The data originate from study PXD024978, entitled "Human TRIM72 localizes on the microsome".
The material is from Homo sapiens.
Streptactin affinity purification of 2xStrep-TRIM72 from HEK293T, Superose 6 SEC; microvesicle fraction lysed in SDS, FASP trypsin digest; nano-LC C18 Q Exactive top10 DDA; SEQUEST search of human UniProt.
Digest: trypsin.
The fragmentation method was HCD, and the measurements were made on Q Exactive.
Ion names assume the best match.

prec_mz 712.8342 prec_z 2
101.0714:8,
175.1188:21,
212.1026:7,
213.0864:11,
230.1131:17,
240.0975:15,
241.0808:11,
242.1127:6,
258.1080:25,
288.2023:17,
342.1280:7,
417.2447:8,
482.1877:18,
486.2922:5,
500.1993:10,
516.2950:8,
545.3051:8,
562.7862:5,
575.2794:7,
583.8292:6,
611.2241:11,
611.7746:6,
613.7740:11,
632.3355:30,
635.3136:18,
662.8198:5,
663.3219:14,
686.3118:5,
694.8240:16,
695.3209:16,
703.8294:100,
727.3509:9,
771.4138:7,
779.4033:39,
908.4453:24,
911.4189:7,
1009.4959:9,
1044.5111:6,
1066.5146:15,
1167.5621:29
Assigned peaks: y1 = 175.1188; y2 = 288.2023; y3 = 417.2447; y4 = 545.3051; y5 = 632.3355; y6 = 779.4033; y7 = 908.4453; y8 = 1009.4959; y9 = 1066.5146; y10 = 1167.5621; b2 = 258.1080; y10-H2O^2 = 575.2794; b2-H2O = 240.0975; b2-NH3 = 241.0808; b3-NH3 = 342.1280; b5-NH3 = 500.1993; a1 = 101.0714; a2 = 230.1131; precursor-H2O^2 = 703.8294
Leading candidate: QETGTEFSQELR
Certainty: 99%
PTMs: none
Chemical formula: C59H93N17O24
Calculated mass: 1423.6579 Da
Mass error: -2.9 ppm
Matched intensity: 67%
Bond coverage: 10 of 11
Order taken from the database: Q1-E2